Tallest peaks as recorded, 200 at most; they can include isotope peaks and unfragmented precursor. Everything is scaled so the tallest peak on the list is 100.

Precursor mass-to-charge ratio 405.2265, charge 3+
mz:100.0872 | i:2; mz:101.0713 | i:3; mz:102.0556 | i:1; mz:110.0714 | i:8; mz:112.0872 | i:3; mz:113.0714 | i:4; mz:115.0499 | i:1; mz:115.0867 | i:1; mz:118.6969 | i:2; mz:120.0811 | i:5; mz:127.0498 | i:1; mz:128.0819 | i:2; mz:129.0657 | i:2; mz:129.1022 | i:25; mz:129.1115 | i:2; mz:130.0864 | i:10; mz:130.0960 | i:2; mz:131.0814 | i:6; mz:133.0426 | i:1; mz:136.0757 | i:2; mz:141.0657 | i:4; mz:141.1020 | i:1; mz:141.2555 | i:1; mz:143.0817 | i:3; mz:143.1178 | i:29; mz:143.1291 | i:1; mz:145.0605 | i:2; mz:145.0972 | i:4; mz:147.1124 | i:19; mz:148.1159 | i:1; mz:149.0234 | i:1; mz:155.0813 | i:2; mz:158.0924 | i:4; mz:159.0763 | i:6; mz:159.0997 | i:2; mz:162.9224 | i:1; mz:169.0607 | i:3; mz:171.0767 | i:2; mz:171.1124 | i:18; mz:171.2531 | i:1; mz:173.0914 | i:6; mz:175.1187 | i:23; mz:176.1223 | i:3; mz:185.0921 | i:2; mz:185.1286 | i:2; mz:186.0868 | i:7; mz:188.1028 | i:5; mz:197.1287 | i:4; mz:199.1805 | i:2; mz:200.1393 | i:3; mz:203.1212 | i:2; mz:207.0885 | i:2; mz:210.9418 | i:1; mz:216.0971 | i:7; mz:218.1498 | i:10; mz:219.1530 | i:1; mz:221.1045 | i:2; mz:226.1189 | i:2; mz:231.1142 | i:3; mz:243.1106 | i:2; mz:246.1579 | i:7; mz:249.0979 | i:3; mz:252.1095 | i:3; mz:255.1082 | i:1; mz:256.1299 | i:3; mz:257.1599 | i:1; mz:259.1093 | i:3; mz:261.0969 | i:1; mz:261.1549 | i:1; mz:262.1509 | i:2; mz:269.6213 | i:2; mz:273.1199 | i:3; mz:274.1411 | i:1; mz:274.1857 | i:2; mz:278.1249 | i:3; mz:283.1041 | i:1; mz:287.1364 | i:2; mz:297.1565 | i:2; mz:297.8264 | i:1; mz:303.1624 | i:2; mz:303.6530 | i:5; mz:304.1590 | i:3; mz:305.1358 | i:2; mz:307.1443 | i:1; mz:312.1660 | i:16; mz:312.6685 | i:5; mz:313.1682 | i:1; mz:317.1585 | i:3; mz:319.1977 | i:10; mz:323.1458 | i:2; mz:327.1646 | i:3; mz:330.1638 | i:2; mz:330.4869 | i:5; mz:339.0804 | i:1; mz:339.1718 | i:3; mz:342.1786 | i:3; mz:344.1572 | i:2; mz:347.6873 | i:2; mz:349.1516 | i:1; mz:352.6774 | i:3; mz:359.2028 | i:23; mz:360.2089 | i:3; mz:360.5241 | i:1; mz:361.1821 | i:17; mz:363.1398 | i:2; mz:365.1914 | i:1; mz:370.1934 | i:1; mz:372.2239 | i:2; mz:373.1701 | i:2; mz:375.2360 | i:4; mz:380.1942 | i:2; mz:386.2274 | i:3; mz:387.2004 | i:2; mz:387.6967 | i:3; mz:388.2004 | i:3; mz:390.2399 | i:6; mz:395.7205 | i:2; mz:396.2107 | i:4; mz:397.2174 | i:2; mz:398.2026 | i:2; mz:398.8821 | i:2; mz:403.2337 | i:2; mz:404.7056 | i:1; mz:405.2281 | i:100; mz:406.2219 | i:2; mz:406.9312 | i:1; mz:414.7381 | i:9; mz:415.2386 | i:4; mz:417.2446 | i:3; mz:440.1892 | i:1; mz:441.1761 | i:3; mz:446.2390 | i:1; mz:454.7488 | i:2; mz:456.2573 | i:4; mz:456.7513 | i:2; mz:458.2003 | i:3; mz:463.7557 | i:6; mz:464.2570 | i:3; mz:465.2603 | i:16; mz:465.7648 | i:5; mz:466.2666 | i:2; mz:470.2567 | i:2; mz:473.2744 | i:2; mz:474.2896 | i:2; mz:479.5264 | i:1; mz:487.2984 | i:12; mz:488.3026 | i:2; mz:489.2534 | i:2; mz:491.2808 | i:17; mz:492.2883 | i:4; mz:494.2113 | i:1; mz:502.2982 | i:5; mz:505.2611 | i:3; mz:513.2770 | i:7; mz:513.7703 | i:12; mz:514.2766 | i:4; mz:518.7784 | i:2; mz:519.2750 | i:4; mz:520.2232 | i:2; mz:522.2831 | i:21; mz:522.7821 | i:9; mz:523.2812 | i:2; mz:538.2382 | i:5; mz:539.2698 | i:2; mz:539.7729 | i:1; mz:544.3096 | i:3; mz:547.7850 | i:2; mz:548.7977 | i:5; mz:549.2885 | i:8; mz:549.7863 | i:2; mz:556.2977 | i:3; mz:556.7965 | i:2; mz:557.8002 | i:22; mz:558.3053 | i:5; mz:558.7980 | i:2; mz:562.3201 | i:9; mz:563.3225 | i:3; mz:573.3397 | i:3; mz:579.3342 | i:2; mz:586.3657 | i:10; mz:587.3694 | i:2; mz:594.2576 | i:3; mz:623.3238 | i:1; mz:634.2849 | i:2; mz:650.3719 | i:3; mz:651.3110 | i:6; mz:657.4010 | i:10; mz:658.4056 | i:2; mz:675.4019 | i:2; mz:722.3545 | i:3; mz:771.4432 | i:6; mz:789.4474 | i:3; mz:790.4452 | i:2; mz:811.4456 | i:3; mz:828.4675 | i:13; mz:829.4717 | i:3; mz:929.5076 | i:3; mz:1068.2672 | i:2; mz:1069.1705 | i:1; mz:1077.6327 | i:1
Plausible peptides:
- VANTGNAVKPSR (99%)
Mods: none
Chemical formula: C50H88N18O17
Calculated monoisotopic mass: 1212.6575 Da
Error: +0.2 ppm
Bonds covered: 11 of 11
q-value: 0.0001
Residues the ladder does not order: none
Explained peaks:
m/z 112.0872: imm(R-17)
m/z 129.1115: imm(R)
m/z 143.1178: a2
m/z 158.0924: y1-17
m/z 171.1124: b2
m/z 175.1187: y1
m/z 176.1223: y1 M+1
m/z 185.0921: PS internal
m/z 186.0868: AN internal
m/z 188.1028: NT-28 internal
m/z 216.0971: NT internal
m/z 243.1106: GNA internal
m/z 255.1082: NTG-18 internal
m/z 257.1599: a3
m/z 262.1509: y2
m/z 273.1199: NTG internal
m/z 342.1786: y3-17
m/z 344.1572: ANTG internal
m/z 359.2028: y3
m/z 360.2089: y3 M+1
m/z 386.2274: y7(2+)
m/z 405.2281: prec(3+)
m/z 414.7381: y8(2+)
m/z 415.2386: y8(2+) M+1
m/z 456.2573: y9-18(2+)
m/z 456.7513: y9-17(2+)
m/z 465.2603: y9(2+)
m/z 465.7648: y9(2+) M+1
m/z 466.2666: y9(2+) M+2
m/z 487.2984: y4
m/z 488.3026: y4 M+1
m/z 513.2770: y10-18(2+)
m/z 513.7703: y10-17(2+)
m/z 514.2766: y10-17(2+) M+1
m/z 522.2831: y10(2+)
m/z 522.7821: y10(2+) M+1
m/z 523.2812: y10(2+) M+2
m/z 548.7977: y11-18(2+)
m/z 549.2885: y11-17(2+)
m/z 549.7863: y11-17(2+) M+1
m/z 557.8002: y11(2+)
m/z 558.3053: y11(2+) M+1
m/z 586.3657: y5
m/z 587.3694: y5 M+1
m/z 657.4010: y6
m/z 658.4056: y6 M+1
m/z 771.4432: y7
m/z 811.4456: y8-17
m/z 828.4675: y8
m/z 829.4717: y8 M+1
m/z 929.5076: y9
Looks chimeric with: TGQHNLATATAK [z=3] - y1 147.1124, b2 159.0763, y2 218.1498, b3 287.1364, y3 319.1977, y5 491.2808, b5 538.2382, y6 562.3201, y7 675.4019, b7 722.3545, y8 789.4474

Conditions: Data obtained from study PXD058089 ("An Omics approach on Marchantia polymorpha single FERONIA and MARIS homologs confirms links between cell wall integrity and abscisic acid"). Source organism: Marchantia polymorpha. Recorded for this sample: run type: fraction series; material: thallus with rhizoids; pooled conditions: Tak-1, Tak-2, Mpfer-1, Mpmri-1; extract: strong cation exchange fractionation; fraction: SCX fraction 7. Protease for the digest: trypsin. Peptides were fragmented with HCD and the spectra were recorded on Q Exactive Plus.